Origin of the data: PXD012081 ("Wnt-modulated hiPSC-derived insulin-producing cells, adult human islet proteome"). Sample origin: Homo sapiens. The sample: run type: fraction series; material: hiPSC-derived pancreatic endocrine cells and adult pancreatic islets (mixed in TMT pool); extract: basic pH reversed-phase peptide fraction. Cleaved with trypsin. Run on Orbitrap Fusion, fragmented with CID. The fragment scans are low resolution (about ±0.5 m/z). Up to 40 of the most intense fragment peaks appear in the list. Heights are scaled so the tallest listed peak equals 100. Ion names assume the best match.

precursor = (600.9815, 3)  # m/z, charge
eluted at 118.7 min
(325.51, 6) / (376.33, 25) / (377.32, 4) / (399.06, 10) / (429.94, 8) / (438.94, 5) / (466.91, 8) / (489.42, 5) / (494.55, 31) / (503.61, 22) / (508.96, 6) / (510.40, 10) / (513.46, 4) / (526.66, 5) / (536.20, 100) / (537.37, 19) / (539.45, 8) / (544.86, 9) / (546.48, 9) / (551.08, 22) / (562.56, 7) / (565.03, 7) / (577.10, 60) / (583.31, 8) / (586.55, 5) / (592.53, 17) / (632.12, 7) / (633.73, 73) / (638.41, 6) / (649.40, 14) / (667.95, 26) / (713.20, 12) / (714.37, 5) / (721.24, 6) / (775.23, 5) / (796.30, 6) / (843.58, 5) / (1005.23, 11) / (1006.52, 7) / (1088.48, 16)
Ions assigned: y1 376.33, y1 isotope 377.32, y4²⁺ 399.06, b6²⁺ 438.94, b7-H2O²⁺ 494.55, b7²⁺ 503.61, y2 536.20, y2 isotope 537.37, b8²⁺ 577.10, b9²⁺ 633.73, y3 649.40, b10²⁺ or y10-H2O²⁺ 713.20, b5 775.23, y4 796.30, b7 1005.23
Best hit: [+229.1629]-ESPTMTEFLC[+57.0215]K[+229.1629] (near certain)
Elemental formula: C73[13C]8H131N15[15N]2O24S2
Intensity explained: 64%
Protein: 1-acyl-sn-glycerol-3-phosphate acyltransferase epsilon (AGPAT5, Q9NUQ2)
Protein positions: 243-253
Order not shown by the fragments: E1-M5